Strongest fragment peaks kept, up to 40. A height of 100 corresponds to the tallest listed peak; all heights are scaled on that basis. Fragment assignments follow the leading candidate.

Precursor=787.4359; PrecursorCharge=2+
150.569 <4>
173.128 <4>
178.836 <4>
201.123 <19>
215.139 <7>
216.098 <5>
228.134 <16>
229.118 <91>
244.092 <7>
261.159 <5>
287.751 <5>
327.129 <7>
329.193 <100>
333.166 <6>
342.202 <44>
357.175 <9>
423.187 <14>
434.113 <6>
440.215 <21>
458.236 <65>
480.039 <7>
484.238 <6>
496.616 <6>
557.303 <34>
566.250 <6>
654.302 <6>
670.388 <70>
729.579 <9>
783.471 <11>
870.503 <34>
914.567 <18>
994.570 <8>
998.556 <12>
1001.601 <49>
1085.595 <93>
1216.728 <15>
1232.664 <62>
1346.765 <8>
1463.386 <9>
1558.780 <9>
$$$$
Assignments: {"a2": 201.123, "internal SQ": 216.098, "b2": 229.118, "internal IF": 261.159, "y3": 329.193, "b3": 342.202, "y4": 458.236, "y5": 557.303, "y6": 670.388, "y7": 783.471, "y8": 870.503, "y9": 998.556, "y10": 1085.595, "y11": 1232.664}
Top hit: VEIFSQSLLVEPGR
Match confidence: 0.99
Also possible: n/a
Mods: none | Chemical formula: C71H116N18O22 | Monoisotopic mass: 1572.8512 Da | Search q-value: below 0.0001 | Source protein: Microtubule-associated protein (Mapt, A2A5Y6) | Position in protein: 118-131 | Measured neutral mass: 1572.857 Da | Order not shown by the fragments: V1-E2, P12-R14

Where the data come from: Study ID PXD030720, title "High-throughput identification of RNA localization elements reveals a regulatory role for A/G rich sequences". The sample analysed here came from Mus musculus. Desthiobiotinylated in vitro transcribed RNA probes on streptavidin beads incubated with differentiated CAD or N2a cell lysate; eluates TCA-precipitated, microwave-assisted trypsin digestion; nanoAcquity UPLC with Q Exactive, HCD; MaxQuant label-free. Sample details: material: RNA pull-down eluate from differentiated neuronal cell lysate; extract: desthiobiotinylated RNA affinity purification. The protease here was trypsin. Instrument for these spectra: Q Exactive HF. Where isotope peaks gave a fragment's charge, it was converted to its singly charged m/z.